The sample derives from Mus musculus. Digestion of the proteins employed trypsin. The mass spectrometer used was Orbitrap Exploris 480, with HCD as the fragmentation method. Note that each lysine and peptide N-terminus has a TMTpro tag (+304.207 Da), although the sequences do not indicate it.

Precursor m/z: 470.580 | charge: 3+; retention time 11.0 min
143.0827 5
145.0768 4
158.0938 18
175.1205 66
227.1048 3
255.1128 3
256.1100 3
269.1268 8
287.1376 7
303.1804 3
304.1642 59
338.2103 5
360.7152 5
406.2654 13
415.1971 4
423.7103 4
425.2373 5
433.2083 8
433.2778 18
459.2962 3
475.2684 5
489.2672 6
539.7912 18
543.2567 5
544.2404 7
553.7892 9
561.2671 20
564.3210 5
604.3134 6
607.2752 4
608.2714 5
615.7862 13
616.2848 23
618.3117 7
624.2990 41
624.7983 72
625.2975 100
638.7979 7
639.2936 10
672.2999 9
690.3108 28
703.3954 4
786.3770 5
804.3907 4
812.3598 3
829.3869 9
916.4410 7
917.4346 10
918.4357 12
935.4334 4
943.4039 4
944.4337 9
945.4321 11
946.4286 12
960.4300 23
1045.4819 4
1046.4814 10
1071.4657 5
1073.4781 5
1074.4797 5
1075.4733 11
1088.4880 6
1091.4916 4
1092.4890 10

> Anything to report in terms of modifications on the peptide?
None to report.

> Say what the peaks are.
158.09 (y1-NH3), 175.12 (y1), 287.14 (y2-NH3), 304.16 (y2), 360.72 (b3²⁺), 415.20 (y3-H2O), 423.71 (y6²⁺), 425.24 (b4²⁺), 433.21 (y3), 433.28 (b1), 489.27 (b5²⁺), 543.26 (y4-H2O), 544.24 (y4-NH3), 553.79 (b6²⁺), 561.27 (y4), 564.32 (b2), 618.31 (b7²⁺), 672.30 (y5-H2O), 690.31 (y5), 703.40 (b3-NH3), 829.39 (y6-NH3), 960.43 (y7-NH3)

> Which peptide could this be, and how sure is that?
1. QMREQEER (0.99)

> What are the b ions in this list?
b1, b2, b3, b4, b5, b6 and b7.

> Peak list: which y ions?
y1, y2, y3, y4, y5 and y6.

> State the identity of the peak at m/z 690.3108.
The ion at m/z 690.3108 is y5, corresponding to the last 5 residues (EQEER), charge 1+.

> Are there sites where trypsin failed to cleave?
Missed cleavage count: 1; located after R3.